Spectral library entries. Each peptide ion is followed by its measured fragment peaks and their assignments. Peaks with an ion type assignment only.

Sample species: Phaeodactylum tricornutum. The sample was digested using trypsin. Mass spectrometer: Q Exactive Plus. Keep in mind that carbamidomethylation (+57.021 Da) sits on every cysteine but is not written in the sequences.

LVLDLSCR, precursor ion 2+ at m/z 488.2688
(72.081,37) <immonium V>,
(86.097,100) <immonium L/I>,
(88.040,2) <immonium D>,
(112.087,2) <immonium R-NH3>,
(158.092,3) <y1-NH3>,
(173.128,2) <internal LS-CO>,
(175.119,13) <y1>,
(183.112,3) <internal LS-H2O>,
(185.165,52) <a2>,
(201.123,11) <internal LS>,
(213.159,18) <b2>,
(229.118,5) <internal LD>,
(248.069,2) <internal SC>,
(318.122,4) <y2-NH3>,
(405.154,3) <y3-NH3>,
(422.181,6) <y3>,
(518.239,2) <y4-NH3>,
(535.265,23) <y4>,
(650.291,16) <y5>,
(763.374,33) <y6>,
(862.442,4) <y7>
Estimated probability: 99%

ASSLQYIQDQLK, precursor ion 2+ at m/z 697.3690
(101.071,58) <immonium Q>,
(129.102,100) <y1-H2O>,
(130.086,34) <y1-NH3>,
(131.081,19) <a2>,
(136.075,91) <immonium Y>,
(141.066,16) <b2-H2O>,
(147.112,59) <y1>,
(159.076,34) <b2>,
(228.097,91) <b3-H2O>,
(260.195,17) <y2>,
(311.170,17) <internal SLQ-H2O>,
(329.180,21) <internal SLQ>,
(341.181,35) <b4-H2O>,
(357.177,16) <internal IQD>,
(371.229,16) <y3-NH3>,
(372.148,18) <internal QDQ>,
(388.256,21) <y3>,
(405.213,17) <internal LQY>,
(485.238,14) <internal IQDQ>,
(503.281,37) <y4>,
(509.273,13) <y8-H2O(2+)>,
(613.328,13) <y5-H2O>,
(614.311,25) <y5-NH3>,
(631.342,39) <y5>,
(744.422,50) <y6>,
(907.486,86) <y7>,
(1018.518,37) <y8-NH3>,
(1035.544,24) <y8>
Estimated probability: 99%

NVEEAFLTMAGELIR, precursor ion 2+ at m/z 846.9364
(120.080,75) <immonium F>,
(175.118,32) <y1>,
(186.125,100) <a2>,
(214.118,59) <b2>,
(229.117,16) <internal VE>,
(343.161,17) <b3>,
(587.354,23) <y5>,
(658.381,20) <y6>,
(789.428,23) <y7>,
(890.470,71) <y8>,
(1003.549,32) <y9>,
(1150.624,31) <y10>,
(1221.651,27) <y11>,
(1479.726,20) <y13>
Estimated probability: 99%

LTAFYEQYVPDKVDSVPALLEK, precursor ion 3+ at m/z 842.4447
(185.092,11) <internal PD-CO>,
(187.144,45) <a2>,
(191.117,15) <internal AF-CO>,
(197.128,91) <b2-H2O>,
(199.180,13) <internal LL-CO>,
(213.086,17) <internal PD>,
(215.139,40) <b2>,
(219.113,12) <internal AF>,
(227.175,10) <internal LL>,
(244.129,15) <internal DK>,
(258.108,15) <internal EQ>,
(258.144,23) <y2-H2O>,
(268.165,71) <b3-H2O>,
(276.155,15) <y2>,
(282.181,19) <internal PAL>,
(286.175,10) <b3>,
(292.129,11) <internal QY>,
(341.180,18) <internal PDK>,
(389.237,24) <y3>,
(391.197,10) <internal QYV>,
(403.159,10) <internal YEQ-H2O>,
(421.170,42) <internal YEQ>,
(440.252,11) <internal VPDK>,
(524.305,12) <internal PALLE>,
(555.276,12) <internal PDKVD>,
(584.238,12) <internal YEQY>,
(670.413,98) <y6>,
(705.893,36) <y13(2+)>,
(856.521,23) <y8>,
(965.513,17) <y17(2+)>,
(971.547,28) <y9>,
(1070.609,22) <y10>,
(1410.782,100) <y13>,
(1509.837,12) <y14>
Estimated probability: 99%